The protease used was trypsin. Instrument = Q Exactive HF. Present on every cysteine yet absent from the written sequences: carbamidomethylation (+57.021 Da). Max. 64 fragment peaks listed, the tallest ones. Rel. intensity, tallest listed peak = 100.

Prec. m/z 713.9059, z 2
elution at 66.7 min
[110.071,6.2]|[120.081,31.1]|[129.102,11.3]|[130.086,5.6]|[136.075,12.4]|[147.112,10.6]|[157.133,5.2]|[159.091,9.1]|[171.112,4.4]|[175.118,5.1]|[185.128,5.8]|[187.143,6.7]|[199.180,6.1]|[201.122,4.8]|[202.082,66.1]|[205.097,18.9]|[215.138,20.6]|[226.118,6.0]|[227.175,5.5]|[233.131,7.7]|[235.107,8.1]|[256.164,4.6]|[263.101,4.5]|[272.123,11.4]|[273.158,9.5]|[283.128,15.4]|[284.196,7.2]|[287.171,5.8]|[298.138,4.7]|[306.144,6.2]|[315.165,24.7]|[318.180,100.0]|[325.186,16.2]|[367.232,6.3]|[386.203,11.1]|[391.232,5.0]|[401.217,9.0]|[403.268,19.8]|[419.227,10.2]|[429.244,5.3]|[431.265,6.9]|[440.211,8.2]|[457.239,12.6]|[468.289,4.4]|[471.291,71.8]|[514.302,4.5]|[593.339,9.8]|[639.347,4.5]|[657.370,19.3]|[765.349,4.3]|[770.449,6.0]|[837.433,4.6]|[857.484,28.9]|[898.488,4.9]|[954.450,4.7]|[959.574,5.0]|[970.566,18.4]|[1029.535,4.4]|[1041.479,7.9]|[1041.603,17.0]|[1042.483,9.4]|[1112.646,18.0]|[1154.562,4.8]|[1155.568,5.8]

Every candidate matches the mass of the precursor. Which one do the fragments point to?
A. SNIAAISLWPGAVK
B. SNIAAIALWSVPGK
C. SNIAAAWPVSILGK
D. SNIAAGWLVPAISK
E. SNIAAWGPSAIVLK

A, peptide SNIAAISLWPGAVK.

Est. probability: 99%
Peak assignments: 129.10 is y1-H2O | 130.09 is y1-NH3 | 147.11 is y1 | 157.13 is IA-CO internal | 159.09 is Imm-W | 171.11 is AV internal | 185.13 is IA internal | 201.12 is IS internal | 202.08 is b2 | 226.12 is PGA internal | 256.16 is IAA internal | 287.17 is a3 | 298.14 is b3-NH3 | 315.17 is b3 | 325.19 is PGAV internal | 386.20 is b4 | 429.24 is y8 2+ | 440.21 is b5-NH3 | 457.24 is b5 | 471.29 is y5 | 639.35 is b7-H2O | 657.37 is y6 | 857.48 is y8 | 970.57 is y9 | 1041.60 is y10 | 1112.65 is y11
Probably mixed in: DGVISFEEFTGPK (2+, m/z 713.35): 272.12 is b3 | 954.45 is y8 | 1041.48 is y9 | 1154.56 is y10